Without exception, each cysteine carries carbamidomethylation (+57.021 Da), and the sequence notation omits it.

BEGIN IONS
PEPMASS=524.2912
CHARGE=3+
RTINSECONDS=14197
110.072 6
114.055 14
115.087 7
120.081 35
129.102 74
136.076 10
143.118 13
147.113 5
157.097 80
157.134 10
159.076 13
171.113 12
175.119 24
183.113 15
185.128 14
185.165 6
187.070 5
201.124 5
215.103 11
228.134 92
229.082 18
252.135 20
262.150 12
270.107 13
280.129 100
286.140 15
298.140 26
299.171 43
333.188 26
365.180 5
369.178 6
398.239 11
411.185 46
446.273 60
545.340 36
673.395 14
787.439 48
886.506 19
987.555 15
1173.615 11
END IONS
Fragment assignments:
- a1, 129.10
- internal AV-CO, 143.12
- b1, 157.10
- internal LA-CO, 157.13
- internal AS, 159.08
- internal AV, 171.11
- y1, 175.12
- internal TV-H2O, 183.11
- internal LA, 185.13
- internal DA, 187.07
- internal TV, 201.12
- internal VD, 215.10
- b2, 228.13
- y2, 262.15
- internal AVD, 286.14
- b3, 299.17
- y3, 333.19
- b4, 398.24
- y4, 446.27
- y5, 545.34
- y6, 673.40
- y7, 787.44
- y8, 886.51
- y9, 987.56
- y11, 1173.62
Candidate sequences: {"(carb)-LAAVDATVNQVLASR": "99%"}
PTMs: carbamylation on the N-terminus
Monoisotopic mass: 1569.8475 Da
Precursor mass error: +2.7 ppm
Protein match: Protein disulfide-isomerase A6 (PDIA6, Q15084)
Location: 217-231
Protein's organism: Homo sapiens
Order not fixed by the main ion series: D5-A6

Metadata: The biological source of the sample is Homo sapiens. Recorded for this sample: material: cell line; strain: COV318. enzyme=trypsin. Ions fragmented via HCD.